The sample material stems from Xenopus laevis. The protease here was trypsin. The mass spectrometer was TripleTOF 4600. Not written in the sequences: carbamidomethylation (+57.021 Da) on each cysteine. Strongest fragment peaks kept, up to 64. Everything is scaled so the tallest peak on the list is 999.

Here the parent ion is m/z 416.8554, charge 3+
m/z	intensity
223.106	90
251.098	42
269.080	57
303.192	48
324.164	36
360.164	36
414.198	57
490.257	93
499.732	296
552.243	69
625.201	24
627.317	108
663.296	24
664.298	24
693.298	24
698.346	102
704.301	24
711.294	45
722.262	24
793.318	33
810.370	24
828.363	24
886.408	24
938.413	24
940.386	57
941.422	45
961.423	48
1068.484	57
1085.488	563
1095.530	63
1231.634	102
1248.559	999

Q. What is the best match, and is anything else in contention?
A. YSGNEAHDVEK
How sure: 99%

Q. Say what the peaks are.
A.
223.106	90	a2
251.098	42	b2
269.080	57	?
303.192	48	?
324.164	36	?
360.164	36	?
414.198	57	y7^2
490.257	93	y4
499.732	296	y9^2
552.243	69	?
625.201	24	?
627.317	108	y5
663.296	24	?
664.298	24	?
693.298	24	?
698.346	102	y6
704.301	24	?
711.294	45	?
722.262	24	?
793.318	33	?
810.370	24	y7-NH3
828.363	24	?
886.408	24	?
938.413	24	?
940.386	57	?
941.422	45	y8
961.423	48	?
1068.484	57	?
1085.488	563	y10
1095.530	63	?
1231.634	102	?
1248.559	999	?

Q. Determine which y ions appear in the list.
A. y4, y5, y6, y7, y8, y9 and y10.

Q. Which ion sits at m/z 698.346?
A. Ion y6 is the peak at m/z 698.346: the last 6 residues (AHDVEK), charge 1+.